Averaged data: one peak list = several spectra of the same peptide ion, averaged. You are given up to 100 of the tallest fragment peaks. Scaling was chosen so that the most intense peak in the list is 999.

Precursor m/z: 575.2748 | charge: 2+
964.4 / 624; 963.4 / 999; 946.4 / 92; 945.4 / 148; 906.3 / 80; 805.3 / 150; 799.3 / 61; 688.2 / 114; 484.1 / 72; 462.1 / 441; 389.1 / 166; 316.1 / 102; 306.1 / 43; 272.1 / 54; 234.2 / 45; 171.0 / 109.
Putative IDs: {"SVGTDDIWEK": 0.90}
Molecular formula: C50H76N12O19; Residues whose order the peaks leave open: S1-V2, D5-I7, W8-K10
Ions assigned: 462.1 [y_3], 805.3 [y_6], 906.3 [y_7], 963.4 [y_8], 688.2 [b_7], 945.4 [y_8-H2O], 964.4 [y_8 M+1]

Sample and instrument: The specimen is from Zea mays. The fragments were produced by HCD. Fragment tolerance: 0.5 m/z.